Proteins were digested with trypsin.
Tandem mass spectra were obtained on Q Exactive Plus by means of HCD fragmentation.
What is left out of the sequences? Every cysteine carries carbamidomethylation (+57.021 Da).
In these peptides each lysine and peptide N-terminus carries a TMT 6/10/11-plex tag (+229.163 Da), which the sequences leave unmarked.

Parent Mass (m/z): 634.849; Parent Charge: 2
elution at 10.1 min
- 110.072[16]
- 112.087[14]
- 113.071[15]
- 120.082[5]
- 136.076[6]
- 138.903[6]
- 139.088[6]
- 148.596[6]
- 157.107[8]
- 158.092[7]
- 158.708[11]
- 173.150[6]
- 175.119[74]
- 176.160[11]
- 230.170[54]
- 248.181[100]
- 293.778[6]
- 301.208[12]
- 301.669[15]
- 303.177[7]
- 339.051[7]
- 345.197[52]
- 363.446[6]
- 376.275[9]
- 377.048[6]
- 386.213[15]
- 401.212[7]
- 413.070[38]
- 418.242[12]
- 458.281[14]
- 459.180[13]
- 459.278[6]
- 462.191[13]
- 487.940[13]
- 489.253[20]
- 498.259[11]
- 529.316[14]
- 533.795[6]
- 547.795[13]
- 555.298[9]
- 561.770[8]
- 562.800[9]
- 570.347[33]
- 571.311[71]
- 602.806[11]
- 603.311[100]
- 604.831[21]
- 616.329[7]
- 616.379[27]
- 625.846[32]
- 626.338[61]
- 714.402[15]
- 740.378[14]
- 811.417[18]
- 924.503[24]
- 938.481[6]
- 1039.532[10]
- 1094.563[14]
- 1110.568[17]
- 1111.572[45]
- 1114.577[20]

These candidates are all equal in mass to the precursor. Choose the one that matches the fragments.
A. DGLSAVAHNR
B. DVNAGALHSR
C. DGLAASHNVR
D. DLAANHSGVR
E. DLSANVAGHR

DLAANHSGVR, candidate D. How many b and y ions match? 5 for A, 5 for B, 6 for C, 14 for D and 7 for E.

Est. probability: 0.99
Peak labels: y(1) at 175.12; prec-NH3²⁺ at 626.34; cleaved tag at 230.17; b(1) at 345.20; prec-H2O²⁺ at 625.85; y(9) at 924.50; b(8)-H2O²⁺ at 489.25; y(8) at 811.42; immonium H at 110.07; b(5) at 714.40; y(7) at 740.38; b(2) at 458.28; immonium R-NH3 at 112.09; b(3) at 529.32; b(9) at 1094.56; b(9)²⁺ at 547.80; y(4) at 418.24; b(8)²⁺ at 498.26; y(5) at 555.30; y(1)-H2O at 157.11; y(4)-NH3 at 401.21; y(1)-NH3 at 158.09; b(7) at 938.48